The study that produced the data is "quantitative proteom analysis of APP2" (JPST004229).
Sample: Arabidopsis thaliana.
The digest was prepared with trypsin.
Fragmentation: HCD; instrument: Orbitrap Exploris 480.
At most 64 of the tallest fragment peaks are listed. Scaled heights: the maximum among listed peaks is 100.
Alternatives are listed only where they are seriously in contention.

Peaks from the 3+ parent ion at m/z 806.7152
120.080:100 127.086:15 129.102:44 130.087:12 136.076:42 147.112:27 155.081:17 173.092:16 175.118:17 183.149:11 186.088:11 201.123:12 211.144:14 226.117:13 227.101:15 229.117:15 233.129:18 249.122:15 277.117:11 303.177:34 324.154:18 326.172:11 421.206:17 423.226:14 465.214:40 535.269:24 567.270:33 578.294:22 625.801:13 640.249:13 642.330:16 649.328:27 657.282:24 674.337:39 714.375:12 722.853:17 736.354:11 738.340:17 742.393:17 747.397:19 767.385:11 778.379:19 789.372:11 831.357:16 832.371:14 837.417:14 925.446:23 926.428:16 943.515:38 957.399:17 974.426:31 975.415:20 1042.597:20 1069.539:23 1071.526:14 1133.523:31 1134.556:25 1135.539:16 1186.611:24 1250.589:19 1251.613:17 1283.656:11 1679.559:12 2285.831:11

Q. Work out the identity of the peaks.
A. y1 +K = 147.112, y4 +GNM(+15.99) = 465.214, y5 +L = 578.294, y6 +A = 649.328, y7 +E = 778.379, y8 +F = 925.446, y11 +PEV = 1250.589, y11++ = 625.801, y12++ +P = 674.337, y13++ +P = 722.853, b2 +LD = 229.117, b6 = 657.282, b9 +PYG = 974.426, y1-H2O = 129.102, y1-NH3 = 130.087, y2-NH3 = 277.117, y7-CH4SO = 714.375, y10-H2O = 1135.539, y11-CH4SO = 1186.611, y12-CH4SO = 1283.656, y12-CH4SO++ = 642.330, b6-NH3 = 640.249, b9-NH3 = 957.399, a2 = 201.123, internal-GP-CO = 127.086, internal-GP = 155.081, internal-AN = 186.088, internal-PE = 227.101, internal-PPE = 324.154, internal-PEV = 326.172, internal-PPPE = 421.206, Imm-F = 120.080, Imm-Y = 136.076

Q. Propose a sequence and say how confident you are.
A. LDANENPYGPPPEVFEALGNM(+15.99)K, 99%

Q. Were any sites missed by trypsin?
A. Count: 0.

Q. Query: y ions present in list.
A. y1, y4, y5, y6, y7, y8, y11, y12 and y13.

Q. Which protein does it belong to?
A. Histidinol-phosphate aminotransferase 1, chloroplastic (HISN6A, B9DHD3), residues 94 to 115 (other genes whose proteins hold it: 3).

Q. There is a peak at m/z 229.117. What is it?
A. m/z 229.117, ion b2, the first 2 residues (LD), charge 1+.